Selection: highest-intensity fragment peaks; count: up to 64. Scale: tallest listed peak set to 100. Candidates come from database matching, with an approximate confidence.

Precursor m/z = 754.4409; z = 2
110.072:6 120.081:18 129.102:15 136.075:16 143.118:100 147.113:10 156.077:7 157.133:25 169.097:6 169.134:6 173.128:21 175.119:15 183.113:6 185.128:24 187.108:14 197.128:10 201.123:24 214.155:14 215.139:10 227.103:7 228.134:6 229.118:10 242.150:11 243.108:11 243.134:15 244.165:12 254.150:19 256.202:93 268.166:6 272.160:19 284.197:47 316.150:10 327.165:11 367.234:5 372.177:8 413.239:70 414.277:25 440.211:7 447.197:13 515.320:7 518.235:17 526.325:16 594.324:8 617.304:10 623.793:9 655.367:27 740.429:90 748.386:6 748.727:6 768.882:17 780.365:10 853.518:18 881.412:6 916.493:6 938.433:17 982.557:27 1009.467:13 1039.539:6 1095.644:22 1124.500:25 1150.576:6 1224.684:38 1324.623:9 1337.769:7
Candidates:
#1 (cam)-ILEIEIPQTPAVK [85%]
Chemical formula: C69H118N16O21 | Calculated monoisotopic mass: 1506.8657 Da | Mass error: +1.0 ppm | Explained intensity: 56% | Order taken from the database: P7-Q8, T9-V12
Peak annotations:
110.072 6 none
120.081 18 none
129.102 15 y1-H2O
136.075 16 none
143.118 100 a1
147.113 10 y1
156.077 7 none
157.133 25 none
169.097 6 internal PA
169.134 6 none
173.128 21 none
175.119 15 none
183.113 6 none
185.128 24 none
187.108 14 none
197.128 10 none
201.123 24 none
214.155 14 none
215.139 10 internal LE-CO
227.103 7 none
228.134 6 none
229.118 10 none
242.150 11 none
243.108 11 none
243.134 15 internal LE
244.165 12 none
254.150 19 none
256.202 93 a2
268.166 6 internal PAV
272.160 19 none
284.197 47 b2
316.150 10 none
327.165 11 internal PQT
367.234 5 none
372.177 8 internal EIE
413.239 70 b3
414.277 25 none
440.211 7 none
447.197 13 none
515.320 7 y5
518.235 17 none
526.325 16 b4
594.324 8 internal PQTPAV
617.304 10 none
623.793 9 none
655.367 27 b5
740.429 90 y7
748.386 6 none
748.727 6 none
768.882 17 none
780.365 10 none
853.518 18 y8
881.412 6 none
916.493 6 none
938.433 17 none
982.557 27 y9
1009.467 13 none
1039.539 6 none
1095.644 22 y10
1124.500 25 none
1150.576 6 none
1224.684 38 y11
1324.623 9 none
1337.769 7 y12

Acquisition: Proteolytic enzyme: trypsin. The instrument was Q Exactive, and the fragmentation method was HCD.